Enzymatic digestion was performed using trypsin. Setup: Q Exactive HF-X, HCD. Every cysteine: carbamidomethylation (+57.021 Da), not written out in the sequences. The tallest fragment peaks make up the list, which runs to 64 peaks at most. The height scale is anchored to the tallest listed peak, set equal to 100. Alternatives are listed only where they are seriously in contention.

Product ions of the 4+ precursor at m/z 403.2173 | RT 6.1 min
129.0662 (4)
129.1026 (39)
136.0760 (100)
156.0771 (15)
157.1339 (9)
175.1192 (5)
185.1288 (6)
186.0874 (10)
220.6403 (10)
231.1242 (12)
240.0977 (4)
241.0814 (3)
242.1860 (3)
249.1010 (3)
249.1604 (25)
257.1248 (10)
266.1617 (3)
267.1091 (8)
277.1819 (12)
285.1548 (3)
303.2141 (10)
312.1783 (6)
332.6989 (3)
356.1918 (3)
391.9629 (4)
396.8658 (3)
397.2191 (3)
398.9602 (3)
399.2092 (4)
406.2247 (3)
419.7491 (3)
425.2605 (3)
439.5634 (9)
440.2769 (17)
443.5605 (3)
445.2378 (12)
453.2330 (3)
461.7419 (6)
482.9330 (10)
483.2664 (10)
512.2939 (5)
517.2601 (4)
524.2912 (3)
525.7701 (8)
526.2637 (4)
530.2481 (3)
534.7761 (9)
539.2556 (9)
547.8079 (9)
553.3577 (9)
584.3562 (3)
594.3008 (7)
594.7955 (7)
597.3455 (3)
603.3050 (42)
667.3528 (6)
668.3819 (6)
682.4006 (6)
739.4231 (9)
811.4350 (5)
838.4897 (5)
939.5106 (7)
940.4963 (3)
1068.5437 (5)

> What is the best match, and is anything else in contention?
YIKHEQEELHRK
Probability: 99%

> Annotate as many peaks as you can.
303.2141 -> y_2 +RK | 440.2769 -> y_3 +H | 220.6403 -> y_3^2+ | 553.3577 -> y_4 +L | 277.1819 -> y_4^2+ | 682.4006 -> y_5 +E | 406.2247 -> y_6^2+ +E | 939.5106 -> y_7 +Q | 1068.5437 -> y_8 +E | 534.7761 -> y_8^2+ | 603.3050 -> y_9^2+ +H | 667.3528 -> y_10^2+ +K | 445.2378 -> y_10^3+ | 482.9330 -> y_11^3+ +I | 129.1026 -> y_1-18 | 332.6989 -> y_5-18^2+ | 397.2191 -> y_6-18^2+ | 461.7419 -> y_7-17^2+ | 525.7701 -> y_8-18^2+ | 526.2637 -> y_8-17^2+ | 594.3008 -> y_9-18^2+ | 594.7955 -> y_9-17^2+ | 249.1604 -> a_2 | 398.9602 -> precursor-17^4+ | 242.1860 -> int(IK) | 266.1617 -> int(KH) | 267.1091 -> int(HE) | 136.0760 -> Imm-Y | 399.2092 -> precursor-17^4+ isotope | 483.2664 -> y_11^3+ isotope

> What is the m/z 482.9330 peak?
The m/z 482.9330 peak is y_11^3+, meaning the last 11 residues (IKHEQEELHRK), charge 3+.

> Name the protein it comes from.
Endoribonuclease Dicer (Dicer1, Q8R418), residues 332 to 343.